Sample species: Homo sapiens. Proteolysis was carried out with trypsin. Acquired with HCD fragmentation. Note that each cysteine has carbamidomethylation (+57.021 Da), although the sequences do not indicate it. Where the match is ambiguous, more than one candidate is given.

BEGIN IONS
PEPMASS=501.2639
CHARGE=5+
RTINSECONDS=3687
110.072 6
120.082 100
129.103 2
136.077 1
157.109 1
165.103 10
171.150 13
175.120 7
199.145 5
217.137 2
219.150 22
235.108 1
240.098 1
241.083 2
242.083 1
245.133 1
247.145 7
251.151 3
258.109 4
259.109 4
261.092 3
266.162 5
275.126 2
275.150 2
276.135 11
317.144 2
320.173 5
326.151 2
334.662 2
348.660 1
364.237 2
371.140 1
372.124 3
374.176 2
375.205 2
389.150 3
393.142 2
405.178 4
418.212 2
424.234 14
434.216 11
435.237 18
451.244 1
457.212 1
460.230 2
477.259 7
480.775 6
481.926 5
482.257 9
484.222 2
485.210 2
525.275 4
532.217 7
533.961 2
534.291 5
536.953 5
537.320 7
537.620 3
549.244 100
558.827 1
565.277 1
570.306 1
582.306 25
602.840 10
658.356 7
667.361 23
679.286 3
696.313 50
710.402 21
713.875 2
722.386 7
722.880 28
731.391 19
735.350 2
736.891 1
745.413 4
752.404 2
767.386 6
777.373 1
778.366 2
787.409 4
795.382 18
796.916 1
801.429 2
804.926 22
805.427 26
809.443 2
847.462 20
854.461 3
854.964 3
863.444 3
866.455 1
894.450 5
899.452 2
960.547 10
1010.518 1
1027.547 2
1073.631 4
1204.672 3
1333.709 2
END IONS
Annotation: y(1) (175.120); y(3) (435.237); y(4) (582.306); y(5) (710.402); y(6) (847.462); y(6)²⁺ (424.234); y(7) (960.547); y(7)²⁺ (480.775); y(8) (1073.631); y(8)²⁺ (537.320); y(9) (1204.672); y(9)²⁺ (602.840); y(10) (1333.709); y(10)²⁺ (667.361); y(11)²⁺ (731.391); y(12)²⁺ (804.926); y(12)³⁺ (536.953); y(13)²⁺ (854.461); b(2) (320.173); b(3) (434.216); b(4) (549.244); b(4)²⁺ (275.126); b(5) (696.313); b(5)²⁺ (348.660); b(6) (795.382); b(7) (894.450); y(1)-H2O (157.109); y(3)-NH3 (418.212); y(4)-NH3 (565.277); y(10)-H2O²⁺ (658.356); y(11)-H2O²⁺ (722.386); y(11)-NH3²⁺ (722.880); b(4)-NH3 (532.217); b(5)-NH3 (679.286); b(6)-H2O (777.373); a(6) (767.386); a(7) (866.455); int(VV-CO) (171.150); int(VV) (199.145); int(ML-CO) (217.137); int(FV-CO) (219.150); int(QE-H2O) (240.098); int(ML) (245.133); int(FV) (247.145); int(LH) (251.151); int(QE) (258.109); int(EM) (261.092); int(HK) (266.162); int(FQ) (276.135); int(LLH) (364.237); int(QEM-H2O) (371.140); int(EML) (374.176); int(VFQ) (375.205); int(QEM) (389.150); int(YND) (393.142); int(FQE) (405.178); imm. H (110.072); imm. F (120.082); imm. Y (136.077); y(12)²⁺ isotope (805.427); y(13)²⁺ isotope (854.964)
Putative IDs:
- RYNDFVVFQEMLLHKFPYR | 99%
Mods: none | Elemental formula: C119H172N30O28S | Bond coverage: 16 of 18 | Protein's organism: Homo sapiens | Neutral mass: 2501.283 Da | Stretches of unproven order: R1-Y2, P17-Y18